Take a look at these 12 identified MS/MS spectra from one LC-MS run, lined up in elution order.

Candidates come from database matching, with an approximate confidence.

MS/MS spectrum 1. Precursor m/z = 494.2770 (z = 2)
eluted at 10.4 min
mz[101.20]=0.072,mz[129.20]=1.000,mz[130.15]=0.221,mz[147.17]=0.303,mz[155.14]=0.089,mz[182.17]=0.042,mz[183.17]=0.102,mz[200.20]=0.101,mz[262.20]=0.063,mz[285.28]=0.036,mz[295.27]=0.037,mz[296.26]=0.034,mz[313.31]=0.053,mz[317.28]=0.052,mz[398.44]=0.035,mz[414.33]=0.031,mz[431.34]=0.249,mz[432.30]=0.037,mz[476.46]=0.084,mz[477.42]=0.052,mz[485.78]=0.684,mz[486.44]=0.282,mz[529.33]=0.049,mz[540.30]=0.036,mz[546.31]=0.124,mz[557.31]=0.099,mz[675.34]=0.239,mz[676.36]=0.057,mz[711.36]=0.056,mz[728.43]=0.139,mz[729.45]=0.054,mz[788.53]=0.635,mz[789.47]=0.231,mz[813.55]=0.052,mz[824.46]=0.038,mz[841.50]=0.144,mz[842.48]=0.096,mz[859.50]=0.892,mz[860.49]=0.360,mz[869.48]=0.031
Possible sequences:
#1 KALEDNGIK (firm)
Formula: C42H74N12O15
From protein: Iron-containing alcohol dehydrogenase (Ccel_0894, B8I8N3)
Residues the ladder does not order: none
Annotated peaks:
mz,ion
129.20,y1-H2O
859.50,y8
788.53,y7
860.49,y8 M+1
147.17,y1
431.34,y4
675.34,y6
789.47,y7 M+1
841.50,b8
728.43,b7
546.31,y5
183.17,b2-NH3
200.20,b2
557.31,b5
101.20,a1
676.36,y6 M+1
711.36,b7-NH3
729.45,b7 M+1
313.31,b3
317.28,y3
813.55,a8
182.17,b2-H2O
824.46,b8-NH3
432.30,y4 M+1
295.27,b3-H2O
540.30,b5-NH3
285.28,a3

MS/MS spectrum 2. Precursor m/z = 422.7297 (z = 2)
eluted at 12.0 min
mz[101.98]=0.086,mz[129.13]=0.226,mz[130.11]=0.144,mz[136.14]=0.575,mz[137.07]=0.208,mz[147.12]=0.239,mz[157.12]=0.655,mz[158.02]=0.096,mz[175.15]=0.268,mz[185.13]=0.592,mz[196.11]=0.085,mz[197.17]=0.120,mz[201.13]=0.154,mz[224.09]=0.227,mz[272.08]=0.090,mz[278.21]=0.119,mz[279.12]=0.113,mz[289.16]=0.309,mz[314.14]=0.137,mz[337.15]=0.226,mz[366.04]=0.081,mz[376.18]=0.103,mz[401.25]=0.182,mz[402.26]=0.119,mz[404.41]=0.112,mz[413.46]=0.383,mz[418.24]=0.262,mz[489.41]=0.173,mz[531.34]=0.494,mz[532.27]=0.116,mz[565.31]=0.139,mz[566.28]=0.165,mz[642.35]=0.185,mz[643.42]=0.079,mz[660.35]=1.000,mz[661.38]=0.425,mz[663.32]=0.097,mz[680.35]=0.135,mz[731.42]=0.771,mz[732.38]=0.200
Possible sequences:
#1 LAEIENR (firm)
Formula: C35H61N11O13
From protein: Lytic transglycosylase catalytic (Ccel_0815, B8I8G0)
Residues the ladder does not order: none
Annotated peaks:
mz,ion
660.35,y5
731.42,y6
157.12,a2
185.13,b2
531.34,y4
661.38,y5 M+1
413.46,parent-H2O++
289.16,y2
175.15,y1
418.24,y3
732.38,y6 M+1
642.35,y5-H2O or a6
401.25,y3-NH3
314.14,b3
532.27,y4 M+1

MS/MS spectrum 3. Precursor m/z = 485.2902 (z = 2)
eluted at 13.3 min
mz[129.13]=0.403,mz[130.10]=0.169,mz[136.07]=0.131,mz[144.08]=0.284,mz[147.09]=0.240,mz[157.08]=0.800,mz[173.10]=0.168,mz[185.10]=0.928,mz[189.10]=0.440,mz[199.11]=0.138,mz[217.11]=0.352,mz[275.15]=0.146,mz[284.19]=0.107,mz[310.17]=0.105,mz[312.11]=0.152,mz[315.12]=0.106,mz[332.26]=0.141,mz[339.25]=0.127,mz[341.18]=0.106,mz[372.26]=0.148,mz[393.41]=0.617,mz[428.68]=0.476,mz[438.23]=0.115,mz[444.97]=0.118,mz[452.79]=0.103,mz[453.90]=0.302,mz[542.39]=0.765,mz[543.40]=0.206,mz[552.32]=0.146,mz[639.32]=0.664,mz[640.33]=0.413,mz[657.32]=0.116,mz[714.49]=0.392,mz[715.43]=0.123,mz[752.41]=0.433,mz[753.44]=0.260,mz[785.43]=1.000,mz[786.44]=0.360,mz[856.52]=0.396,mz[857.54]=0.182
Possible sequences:
#1 LAAGDPLKGK (firm)
Formula: C43H76N12O13
From protein: SLH domain-containing protein (Ccel_3398, B8I1Q1)
Residues the ladder does not order: P6-L7, K8-G9
Annotated peaks:
mz,ion
785.43,y8
185.10,b2
157.08,a2
542.39,y5
393.41,y8++
428.68,y9++
129.13,y1-H2O
856.52,y9
714.49,y7
786.44,y8 M+1
147.09,y1
543.40,y5 M+1
857.54,y9 M+1
332.26,y3
715.43,y7 M+1
657.32,y6
315.12,y3-NH3

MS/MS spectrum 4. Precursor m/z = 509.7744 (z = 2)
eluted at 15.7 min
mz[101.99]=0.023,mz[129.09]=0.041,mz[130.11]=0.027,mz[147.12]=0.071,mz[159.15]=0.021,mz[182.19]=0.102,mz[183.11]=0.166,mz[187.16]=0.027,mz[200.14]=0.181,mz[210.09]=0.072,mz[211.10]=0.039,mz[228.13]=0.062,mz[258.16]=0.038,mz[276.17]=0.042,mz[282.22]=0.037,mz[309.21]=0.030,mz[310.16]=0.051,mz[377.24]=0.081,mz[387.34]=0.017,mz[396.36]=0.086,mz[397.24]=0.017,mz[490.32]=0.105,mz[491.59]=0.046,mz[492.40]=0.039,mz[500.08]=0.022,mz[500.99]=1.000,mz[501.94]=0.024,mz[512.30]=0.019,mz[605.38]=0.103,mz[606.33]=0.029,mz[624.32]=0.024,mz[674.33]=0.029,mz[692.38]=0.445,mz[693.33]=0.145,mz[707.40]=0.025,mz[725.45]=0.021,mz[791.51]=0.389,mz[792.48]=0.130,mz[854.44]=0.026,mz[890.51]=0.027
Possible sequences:
#1 QVVSDLTEK (firm)
Formula: C43H75N11O17
From protein: Large ribosomal subunit protein uL10 (rplJ, B8I5N0)
Residues the ladder does not order: none
Annotated peaks:
mz,ion
500.99,parent-H2O++
692.38,y6
791.51,y7
200.14,a2
693.33,y6 M+1
792.48,y7 M+1
490.32,y4
605.38,y5
396.36,y7++ or b4-H2O
377.24,y3
210.09,b2-H2O
147.12,y1
228.13,b2
310.16,b3-NH3
276.17,y2
129.09,y1-H2O
258.16,y2-H2O
309.21,b3-H2O
674.33,y6-H2O
606.33,y5 M+1
890.51,y8
854.44,b8-H2O
624.32,b6-H2O
725.45,b7-H2O
512.30,b5-NH3

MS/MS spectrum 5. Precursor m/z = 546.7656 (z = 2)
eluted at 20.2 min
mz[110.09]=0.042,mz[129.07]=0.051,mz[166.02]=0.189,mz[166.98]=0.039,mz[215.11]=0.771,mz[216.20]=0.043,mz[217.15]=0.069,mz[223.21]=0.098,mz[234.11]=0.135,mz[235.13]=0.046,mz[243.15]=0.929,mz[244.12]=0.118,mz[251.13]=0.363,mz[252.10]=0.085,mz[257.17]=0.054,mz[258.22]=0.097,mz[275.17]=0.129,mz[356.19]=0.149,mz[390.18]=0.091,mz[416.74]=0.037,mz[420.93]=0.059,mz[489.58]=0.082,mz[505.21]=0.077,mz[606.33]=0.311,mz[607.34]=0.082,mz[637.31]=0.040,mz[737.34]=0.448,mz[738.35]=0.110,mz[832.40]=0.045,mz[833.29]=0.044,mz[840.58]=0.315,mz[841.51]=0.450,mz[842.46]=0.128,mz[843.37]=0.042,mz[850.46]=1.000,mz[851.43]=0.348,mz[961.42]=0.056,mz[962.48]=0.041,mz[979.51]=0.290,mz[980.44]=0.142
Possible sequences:
#1 IELMTDDQK (firm)
Formula: C45H77N11O18S
From protein: Periplasmic binding protein (Ccel_3204, B8I0G8)
Residues the ladder does not order: Q8-K9
Annotated peaks:
mz,ion
850.46,y7
243.15,b2
215.11,a2
737.34,y6
851.43,y7 M+1
606.33,y5
979.51,y8
356.19,b3
980.44,y8 M+1
275.17,y2
738.35,y6 M+1
258.22,y2-NH3
390.18,y3
607.34,y5 M+1
505.21,y4
961.42,y8-H2O
257.17,y2-H2O
129.07,y1-H2O
832.40,y7-H2O
416.74,y7-H2O++

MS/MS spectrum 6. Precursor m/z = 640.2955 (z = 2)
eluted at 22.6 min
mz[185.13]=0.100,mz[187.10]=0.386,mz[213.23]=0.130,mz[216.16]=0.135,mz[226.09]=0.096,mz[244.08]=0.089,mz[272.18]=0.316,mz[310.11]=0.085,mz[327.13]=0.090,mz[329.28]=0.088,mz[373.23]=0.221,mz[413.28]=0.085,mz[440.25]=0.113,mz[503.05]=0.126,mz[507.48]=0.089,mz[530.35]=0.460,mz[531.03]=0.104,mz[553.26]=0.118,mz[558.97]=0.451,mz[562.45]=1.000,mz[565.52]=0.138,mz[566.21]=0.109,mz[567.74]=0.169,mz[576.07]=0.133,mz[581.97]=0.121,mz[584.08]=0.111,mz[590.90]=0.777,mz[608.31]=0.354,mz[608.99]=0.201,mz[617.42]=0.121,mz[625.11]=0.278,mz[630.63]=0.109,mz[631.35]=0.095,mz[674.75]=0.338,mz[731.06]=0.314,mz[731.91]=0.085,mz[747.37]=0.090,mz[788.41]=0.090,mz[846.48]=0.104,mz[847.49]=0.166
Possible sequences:
#1 VGPDM[Oxidation]M[Oxidation]MLTPR (good)
Formula: C52H90N14O17S3
From protein: cellulase (Ccel_1207, B8I0I9)
Residues the ladder does not order: P3-M6, M7-L8, P10-R11
Annotated peaks:
mz,ion
562.45,y9++
590.90,y10++
272.18,y2
373.23,y3
617.42,y5
226.09,a3
631.35,parent-H2O++
747.37,y6-NH3

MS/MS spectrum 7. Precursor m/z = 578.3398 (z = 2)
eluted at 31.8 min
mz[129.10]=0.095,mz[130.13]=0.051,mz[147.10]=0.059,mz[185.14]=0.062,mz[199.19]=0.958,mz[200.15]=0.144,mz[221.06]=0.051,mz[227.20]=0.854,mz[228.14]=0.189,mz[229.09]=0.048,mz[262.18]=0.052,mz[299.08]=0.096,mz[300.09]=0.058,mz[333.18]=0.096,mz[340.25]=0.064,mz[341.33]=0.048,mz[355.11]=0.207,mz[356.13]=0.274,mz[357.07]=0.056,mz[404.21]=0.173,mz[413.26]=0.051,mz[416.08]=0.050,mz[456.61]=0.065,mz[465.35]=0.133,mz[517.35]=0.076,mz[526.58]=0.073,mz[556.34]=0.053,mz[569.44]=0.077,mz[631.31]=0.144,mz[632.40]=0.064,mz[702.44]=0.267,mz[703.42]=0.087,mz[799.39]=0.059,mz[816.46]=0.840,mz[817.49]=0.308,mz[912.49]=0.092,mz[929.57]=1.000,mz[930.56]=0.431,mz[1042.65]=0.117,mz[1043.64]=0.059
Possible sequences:
#1 LLINANLAADK (firm)
Formula: C51H90N14O16
From protein: Hydro-lyase, Fe-S type, tartrate/fumarate subfamily, alpha subunit (Ccel_2422, B8I5L6)
Residues the ladder does not order: none
Annotated peaks:
mz,ion
929.57,y9
199.19,a2
227.20,b2
816.46,y8
930.56,y9 M+1
817.49,y8 M+1
702.44,y7
404.21,y4
631.31,y6
465.35,y9++
1042.65,y10
333.18,y3
129.10,y1-H2O
912.49,y9-NH3
703.42,y7 M+1
569.44,parent-H2O++
517.35,y5
632.40,y6 M+1
340.25,b3
147.10,y1
1043.64,y10 M+1
799.39,y8-NH3
262.18,y2

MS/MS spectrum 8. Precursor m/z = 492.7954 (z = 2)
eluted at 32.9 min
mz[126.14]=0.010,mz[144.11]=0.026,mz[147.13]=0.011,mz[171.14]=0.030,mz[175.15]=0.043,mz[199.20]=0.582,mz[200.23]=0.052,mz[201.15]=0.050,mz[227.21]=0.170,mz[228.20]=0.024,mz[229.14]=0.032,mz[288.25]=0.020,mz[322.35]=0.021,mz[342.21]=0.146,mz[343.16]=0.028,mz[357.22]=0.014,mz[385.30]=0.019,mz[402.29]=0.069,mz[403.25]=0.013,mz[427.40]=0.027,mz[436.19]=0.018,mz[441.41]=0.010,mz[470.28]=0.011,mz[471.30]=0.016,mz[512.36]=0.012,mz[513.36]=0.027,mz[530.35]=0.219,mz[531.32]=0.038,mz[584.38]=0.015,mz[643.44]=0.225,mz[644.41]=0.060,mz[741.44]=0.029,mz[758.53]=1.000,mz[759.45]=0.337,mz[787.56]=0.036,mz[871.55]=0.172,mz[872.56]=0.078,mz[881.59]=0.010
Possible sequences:
#1 LLDIQNIR (good)
#2 LIDIQNIR (speculative)
Formula: C43H77N13O13
Residues the ladder does not order: none
Annotated peaks, taking the likeliest candidate:
mz,ion
758.53,y6
199.20,a2
759.45,y6 M+1
643.44,y5
530.35,y4
871.55,y7
227.21,b2
342.21,b3
872.56,y7 M+1
402.29,y3
644.41,y5 M+1
175.15,y1
531.32,y4 M+1
741.44,y6-NH3
513.36,y4-NH3
322.35,y5++
288.25,y2
403.25,y3 M+1

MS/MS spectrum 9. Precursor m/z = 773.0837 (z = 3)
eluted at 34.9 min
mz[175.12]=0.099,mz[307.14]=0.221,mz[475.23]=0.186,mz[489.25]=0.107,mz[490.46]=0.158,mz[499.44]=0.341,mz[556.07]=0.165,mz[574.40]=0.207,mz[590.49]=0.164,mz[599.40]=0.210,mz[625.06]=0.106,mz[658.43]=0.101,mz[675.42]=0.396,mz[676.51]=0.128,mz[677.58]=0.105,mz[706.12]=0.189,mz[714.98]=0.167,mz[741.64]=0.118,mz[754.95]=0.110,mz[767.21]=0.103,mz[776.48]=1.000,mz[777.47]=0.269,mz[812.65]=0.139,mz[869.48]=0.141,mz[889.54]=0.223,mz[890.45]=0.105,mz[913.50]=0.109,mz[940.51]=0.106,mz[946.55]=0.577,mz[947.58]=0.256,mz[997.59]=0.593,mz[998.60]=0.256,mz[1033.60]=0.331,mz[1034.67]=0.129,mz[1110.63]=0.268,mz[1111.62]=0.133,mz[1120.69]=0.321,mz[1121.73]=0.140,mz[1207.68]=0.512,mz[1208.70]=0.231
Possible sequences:
#1 KPVESLSQAGISSSGITTVNSVR (firm)
Formula: C97H169N29O36
From protein: D-alanine--D-alanine ligase (ddl, B8I590)
Residues the ladder does not order: K1-Q8, N20-V22
Annotated peaks:
mz,ion
776.48,y7
997.59,b10
946.55,y9
1207.68,y12
675.42,y6
499.44,b10++
1033.60,y10
1120.69,y11
777.47,y7 M+1
1110.63,b11
947.58,y9 M+1
998.60,b10 M+1
1208.70,y12 M+1
889.54,y8
599.40,b12++
574.40,y5
706.12,b15-H2O++
475.23,y4
714.98,b15++
556.07,b11++
590.49,b12-H2O++
869.48,b8
1121.73,y11 M+1
1111.62,b11 M+1
1034.67,y10 M+1
676.51,y6 M+1
940.51,b9
890.45,y8 M+1
767.21,parent-H2O+++
658.43,y6-NH3
175.12,y1

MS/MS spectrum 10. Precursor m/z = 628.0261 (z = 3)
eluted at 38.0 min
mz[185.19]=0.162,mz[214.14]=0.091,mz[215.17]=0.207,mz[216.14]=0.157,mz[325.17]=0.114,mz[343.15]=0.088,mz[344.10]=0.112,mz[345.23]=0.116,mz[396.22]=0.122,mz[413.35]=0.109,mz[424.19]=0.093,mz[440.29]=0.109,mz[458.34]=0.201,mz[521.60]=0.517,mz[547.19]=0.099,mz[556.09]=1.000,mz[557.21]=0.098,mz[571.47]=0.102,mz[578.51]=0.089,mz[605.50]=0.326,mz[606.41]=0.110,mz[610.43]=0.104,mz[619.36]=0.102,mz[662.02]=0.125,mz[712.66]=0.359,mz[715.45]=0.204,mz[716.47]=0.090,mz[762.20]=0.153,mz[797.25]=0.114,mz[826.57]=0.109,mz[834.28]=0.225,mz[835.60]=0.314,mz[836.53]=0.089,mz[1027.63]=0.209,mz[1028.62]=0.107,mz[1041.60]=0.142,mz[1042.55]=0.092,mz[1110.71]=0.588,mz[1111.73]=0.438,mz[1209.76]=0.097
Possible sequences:
#1 TNGSVTIVPGIQPTKELK (good)
Formula: C83H144N22O27
From protein: Cellulosome anchoring protein cohesin region (Ccel_0728, B8I7V0)
Residues the ladder does not order: T1-N2, G3-S4, P9-Q12, P13-K18
Annotated peaks:
mz,ion
556.09,y10++
1110.71,y10
1111.73,y10 M+1
712.66,y13++
605.50,y11++
834.28,y16++
715.45,y6
762.20,y14++
662.02,y12++
826.57,y7-NH3
1209.76,y11
716.47,y6 M+1
343.15,b4-NH3

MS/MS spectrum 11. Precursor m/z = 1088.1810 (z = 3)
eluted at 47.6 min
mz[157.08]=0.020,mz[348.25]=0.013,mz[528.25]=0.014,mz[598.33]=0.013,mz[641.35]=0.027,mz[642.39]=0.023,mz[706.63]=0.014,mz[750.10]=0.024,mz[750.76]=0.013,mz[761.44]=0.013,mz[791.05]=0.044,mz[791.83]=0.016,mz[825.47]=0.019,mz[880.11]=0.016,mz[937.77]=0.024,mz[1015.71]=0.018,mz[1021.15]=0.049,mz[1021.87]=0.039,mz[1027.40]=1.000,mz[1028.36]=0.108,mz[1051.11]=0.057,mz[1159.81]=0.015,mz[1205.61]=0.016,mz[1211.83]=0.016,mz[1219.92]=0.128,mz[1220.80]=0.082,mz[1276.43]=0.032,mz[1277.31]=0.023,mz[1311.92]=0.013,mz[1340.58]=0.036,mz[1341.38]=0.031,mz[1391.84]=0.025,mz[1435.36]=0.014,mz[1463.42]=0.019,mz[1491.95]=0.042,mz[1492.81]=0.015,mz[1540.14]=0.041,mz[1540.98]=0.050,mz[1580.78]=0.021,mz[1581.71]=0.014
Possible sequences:
#1 LAPGGSTGAIPFRIEGASPYDQSNDYSYNSK (good)
Formula: C143H212N38O50
From protein: cellulase (Ccel_1648, B8I2K6)
Residues the ladder does not order: L1-A2, P3-T7, P11-S18, P19-Y26, S27-Y28, N29-K31
Annotated peaks:
mz,ion
1219.92,y21++
791.05,y13++
1540.14,y29++
1340.58,y24++
1276.43,y22++
641.35,b8
1580.78,y13
825.47,b10
1581.71,y13 M+1
598.33,y5
348.25,y3

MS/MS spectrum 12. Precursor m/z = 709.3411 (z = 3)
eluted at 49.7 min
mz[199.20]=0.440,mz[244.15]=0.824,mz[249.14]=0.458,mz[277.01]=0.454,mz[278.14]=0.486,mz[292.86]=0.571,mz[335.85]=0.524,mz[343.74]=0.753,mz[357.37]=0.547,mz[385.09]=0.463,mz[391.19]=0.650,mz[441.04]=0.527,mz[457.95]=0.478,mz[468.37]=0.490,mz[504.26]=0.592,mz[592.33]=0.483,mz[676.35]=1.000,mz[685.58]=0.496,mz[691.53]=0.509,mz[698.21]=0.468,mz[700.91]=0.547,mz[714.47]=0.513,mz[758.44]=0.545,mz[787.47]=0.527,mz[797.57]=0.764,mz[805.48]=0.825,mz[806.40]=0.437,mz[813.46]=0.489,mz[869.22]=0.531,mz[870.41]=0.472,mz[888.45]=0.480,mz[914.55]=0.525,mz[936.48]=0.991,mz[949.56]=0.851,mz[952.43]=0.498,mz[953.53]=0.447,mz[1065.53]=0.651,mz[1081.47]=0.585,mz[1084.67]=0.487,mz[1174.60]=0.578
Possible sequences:
#1 M[Oxidation]NKNPIVTFEMENGNIMK (good)
#2 MNKNPIVTFEM[Oxidation]ENGNIMK (speculative)
Formula: C90H148N24O29S3
From protein: Peptidyl-prolyl cis-trans isomerase (Ccel_1402, B8I1F8)
Residues the ladder does not order: M1-K3, P5-I6, N13-N15, M17-K18
Annotated peaks, taking the likeliest candidate:
mz,ion
676.35,y6
936.48,y8
805.48,y7
244.15,b2-H2O
1065.53,y9
391.19,y3
504.26,b4
869.22,y15++
914.55,b8
714.47,b6
813.46,b7
278.14,y2
457.95,b8++
806.40,y7 M+1

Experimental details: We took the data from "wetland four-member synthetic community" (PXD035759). Cell pellets lysed in SDS/DTT buffer at 60 °C, TCA/acetone precipitation, filter-aided sample preparation with Trypsin/LysC digestion; 2D-LC-MS/MS, label-free, on an Orbitrap instrument. Sample details: organism: Ruminiclostridium cellulolyticum + Desulfovibrio vulgaris + Methanospirillum hungatei + Methanosaeta concilii; strain: H10 + Hildenborough + JF-1 + GP6; material: cells (quad-culture cell pellet); medium: modified VM medium with 10 g/L cellulose. Digestion: trypsin. Fragmentation was carried out by HCD, with LTQ Orbitrap Elite as the instrument. Low-resolution MS/MS; allow 0.5 m/z on fragment masses.